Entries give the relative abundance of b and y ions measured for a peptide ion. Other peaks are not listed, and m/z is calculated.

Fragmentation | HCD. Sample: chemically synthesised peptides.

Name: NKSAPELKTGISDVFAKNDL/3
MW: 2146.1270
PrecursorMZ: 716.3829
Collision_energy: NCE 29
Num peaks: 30
132.102 238 y1
243.145 904 b2
247.129 143 y2
330.177 523 b3
361.172 190 y3
401.214 666 b4
485.272 95 b9++
489.267 666 y4
498.267 95 b5
560.304 571 y5
570.325 95 b11++
627.310 190 b6
671.354 143 b13++
704.378 238 y13++
707.372 809 y6
720.888 190 b14++
740.394 285 b7
760.920 190 y14++
806.441 190 y7
829.941 285 b16++
868.489 143 b8
873.967 999 y16++
909.486 333 y17++
921.468 190 y8
953.002 904 y18++
1008.500 380 y9
1121.584 95 y10
1178.605 238 y11
1279.653 333 y12
1407.748 95 y13

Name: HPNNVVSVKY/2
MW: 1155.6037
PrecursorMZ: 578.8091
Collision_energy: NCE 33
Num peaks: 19
182.081 210 y1
235.119 789 b2
281.640 120 b5++
310.176 999 y2
349.162 40 b3
374.690 110 b7++
409.245 60 y3
463.205 170 b4
488.272 130 b9++
496.277 240 y4
510.280 230 y9++
562.273 390 b5
595.345 150 y5
661.342 340 b6
748.374 609 b7
808.456 60 y7
847.442 669 b8
922.499 140 y8
1019.552 320 y9

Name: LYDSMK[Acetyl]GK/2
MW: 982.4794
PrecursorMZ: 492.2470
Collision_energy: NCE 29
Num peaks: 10
147.113 40 y1
204.134 60 y2
277.155 100 b2
374.240 120 y3
392.182 30 b3
435.705 20 y7++
505.280 60 y4
592.312 240 y5
707.339 999 y6
870.403 390 y7

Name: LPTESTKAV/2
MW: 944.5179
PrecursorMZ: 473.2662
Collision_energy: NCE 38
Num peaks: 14
118.086 649 y1
189.123 719 y2
211.144 509 b2
312.192 120 b3
317.218 729 y3
416.724 709 y8++
418.266 310 y4
441.234 100 b4
505.298 619 y5
528.266 50 b5
634.341 470 y6
735.388 999 y7
757.409 40 b7
832.441 230 y8

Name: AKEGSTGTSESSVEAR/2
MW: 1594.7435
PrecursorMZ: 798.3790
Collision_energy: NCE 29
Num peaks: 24
175.119 120 y1
200.139 440 b2
246.156 360 y2
329.182 260 b3
375.199 110 y3
386.203 80 b4
473.235 80 b5
561.299 100 y5
574.283 80 b6
631.305 60 b7
648.331 190 y6
698.813 100 y14++
732.352 70 b8
762.860 380 y15++
777.374 190 y7
864.406 320 y8
965.453 210 y9
1022.475 709 y10
1123.523 430 y11
1210.555 270 y12
1267.576 859 y13
1350.602 160 b14
1396.619 999 y14
1421.639 50 b15

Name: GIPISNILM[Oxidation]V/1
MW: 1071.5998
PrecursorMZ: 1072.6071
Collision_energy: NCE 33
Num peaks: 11
171.113 88 b2
265.122 999 y2
268.166 588 b3
378.206 970 y3
381.250 206 b4
491.290 88 y4
582.325 735 b6
605.333 88 y5
695.409 735 b7
808.493 147 b8
902.502 852 y8

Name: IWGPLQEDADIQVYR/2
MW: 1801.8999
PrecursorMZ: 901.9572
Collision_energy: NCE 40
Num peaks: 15
175.119 330 y1
300.171 70 b2
338.182 230 y2
437.251 130 y3
454.245 40 b4
565.309 200 y4
678.393 999 y5
793.420 200 y6
864.457 579 y7
979.484 430 y8
1108.527 549 y9
1236.585 340 y10
1349.670 180 y11
1446.722 70 y12
1503.744 230 y13

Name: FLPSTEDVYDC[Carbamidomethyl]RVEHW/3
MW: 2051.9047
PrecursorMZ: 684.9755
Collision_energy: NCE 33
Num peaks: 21
205.097 939 y1
261.160 400 b2
342.156 659 y2
443.703 589 y6++
471.199 110 y3
501.217 60 y7++
570.267 60 y4
582.748 160 y8++
632.282 320 y9++
689.796 330 y10++
754.317 240 y11++
804.841 659 y12++
848.357 999 y13++
886.399 539 y6
896.883 899 y14++
1001.426 280 y7
1164.489 619 y8
1263.557 190 y9
1378.584 210 y10
1507.627 90 y11
1608.675 60 y12

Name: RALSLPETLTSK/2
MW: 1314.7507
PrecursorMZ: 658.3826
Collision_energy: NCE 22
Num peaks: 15
147.113 430 y1
234.145 999 y2
335.193 829 y3
434.748 170 b8++
448.277 110 y4
491.290 140 b9++
541.346 629 b5
541.814 480 b10++
549.324 609 y5
767.441 639 b7
775.420 430 y7
868.489 350 b8
981.573 629 b9
1082.620 739 b10
1159.657 120 y11

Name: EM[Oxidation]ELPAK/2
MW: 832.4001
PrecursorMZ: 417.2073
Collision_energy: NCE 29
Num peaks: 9
147.113 270 y1
218.150 150 y2
277.085 40 b2
315.203 999 y3
352.686 40 y6++
406.128 30 b3
428.287 120 y4
557.329 250 y5
704.365 30 y6

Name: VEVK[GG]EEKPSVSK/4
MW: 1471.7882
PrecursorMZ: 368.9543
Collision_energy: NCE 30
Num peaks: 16
147.113 230 y1
229.118 470 b2
234.145 410 y2
259.153 450 y5++
323.200 60 y6++
328.187 20 b3
333.213 100 y3
387.721 50 y7++
415.566 40 y10+++
420.245 260 y4
452.243 120 y8++
517.298 999 y5
573.312 140 y9++
645.393 120 y6
774.436 130 y7
903.478 200 y8

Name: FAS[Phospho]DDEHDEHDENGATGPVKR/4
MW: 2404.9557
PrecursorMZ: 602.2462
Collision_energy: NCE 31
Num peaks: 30
175.119 230 y1
219.113 340 b2
250.171 370 y4++
278.682 400 y5++
303.214 100 y2
329.206 400 y6++
364.724 70 y7++
386.111 60 b3
393.235 120 y8++
402.282 180 y3
427.550 90 y12+++
450.257 50 y9++
499.335 509 y4
554.592 100 y15+++
556.357 909 y5
560.181 220 b14+++
572.291 230 y11++
597.607 130 y16+++
635.949 110 y17+++
657.404 999 y6
674.291 120 y18+++
705.342 80 y13++
728.441 190 y7
729.957 70 y19+++
762.856 90 y14++
785.463 330 y8
831.385 120 y15++
839.768 160 b14++
899.506 130 y9
1028.548 70 y10

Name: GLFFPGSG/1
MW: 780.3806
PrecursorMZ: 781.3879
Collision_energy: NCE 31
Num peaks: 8
163.071 30 y2
171.113 60 b2
220.093 40 y3
317.146 999 y4
318.181 440 b3
464.214 180 y5
465.250 10 b4
562.302 10 b5